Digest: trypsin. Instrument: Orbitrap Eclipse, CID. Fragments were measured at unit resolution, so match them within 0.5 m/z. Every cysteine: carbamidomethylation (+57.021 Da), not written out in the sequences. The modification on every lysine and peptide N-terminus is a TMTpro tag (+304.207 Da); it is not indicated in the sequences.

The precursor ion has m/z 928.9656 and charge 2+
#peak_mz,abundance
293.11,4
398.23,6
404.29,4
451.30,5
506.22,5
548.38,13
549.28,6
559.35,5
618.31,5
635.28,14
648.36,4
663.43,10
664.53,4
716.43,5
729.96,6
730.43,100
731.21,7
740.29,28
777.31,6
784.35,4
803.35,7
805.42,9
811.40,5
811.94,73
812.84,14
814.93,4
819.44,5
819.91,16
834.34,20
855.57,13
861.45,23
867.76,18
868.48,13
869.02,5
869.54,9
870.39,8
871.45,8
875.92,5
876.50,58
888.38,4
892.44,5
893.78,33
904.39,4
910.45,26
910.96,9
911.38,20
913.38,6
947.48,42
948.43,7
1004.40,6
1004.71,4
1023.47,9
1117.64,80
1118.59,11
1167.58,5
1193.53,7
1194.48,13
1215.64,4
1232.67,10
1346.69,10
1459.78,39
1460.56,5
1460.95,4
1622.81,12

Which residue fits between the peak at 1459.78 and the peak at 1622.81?
For a gap of 163.03, the match is tyrosine (Y), with residue mass 163.06.

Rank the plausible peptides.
{"VEDWLGIDNLYES": "secure"}

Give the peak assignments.
398.23: y3 | 404.29: b1 | 648.36: b3 | 740.29: y6 | 834.34: b4 | 892.44: y8-H2O | 910.45: y8 | 947.48: b5 | 948.43: b5 M+1 | 1004.40: b6 | 1023.47: y9 | 1117.64: b7 | 1118.59: b7 M+1 | 1215.64: b8-NH3 | 1232.67: b8 | 1346.69: b9 | 1459.78: b10 | 1622.81: b11

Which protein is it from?
Protein translocase subunit SecA (secA, A0A291Q9L4), residues 281 to 293.

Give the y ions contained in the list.
y3, y6, y8 and y9.